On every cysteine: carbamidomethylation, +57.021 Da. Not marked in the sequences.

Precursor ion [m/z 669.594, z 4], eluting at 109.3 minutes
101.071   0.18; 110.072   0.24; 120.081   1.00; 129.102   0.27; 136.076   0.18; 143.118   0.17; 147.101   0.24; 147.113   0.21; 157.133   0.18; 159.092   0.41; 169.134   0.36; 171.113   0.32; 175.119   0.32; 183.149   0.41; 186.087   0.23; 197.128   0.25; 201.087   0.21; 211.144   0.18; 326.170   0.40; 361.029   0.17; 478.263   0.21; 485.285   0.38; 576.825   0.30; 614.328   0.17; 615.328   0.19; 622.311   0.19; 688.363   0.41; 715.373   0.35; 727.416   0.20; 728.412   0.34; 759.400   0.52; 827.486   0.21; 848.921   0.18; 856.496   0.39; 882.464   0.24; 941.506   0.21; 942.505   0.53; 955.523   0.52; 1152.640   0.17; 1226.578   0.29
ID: WNHIAPLFGAQAFHEQLPEEGKR [60%]; something else [40%]
Neutral mass: 2674.347 Da
Peaks accounted for: 175.12: y1, 715.37: y6, 848.92: y15(2+), 622.31: b5, 614.33: internal PLFGAQ, 101.07: imm Q, 110.07: imm H, 120.08: imm F, 159.09: imm W
Probably mixed in: AELQLAGGAAVAPVAGGVEAAGK, charge 3, m/z 669.70; its peaks: 147.11: y1, 201.09: b2, 688.36: y8, 759.40: y9, 882.46: b10, 955.52: y11

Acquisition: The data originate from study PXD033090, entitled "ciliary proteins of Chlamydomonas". The biological source of the sample is Chlamydomonas reinhardtii. Sample conditions: strain: 21gr (CC-1690, mt+); genotype: wild type; material: cilia. The protease used was trypsin. Note that the data were acquired on Q Exactive HF with HCD fragmentation.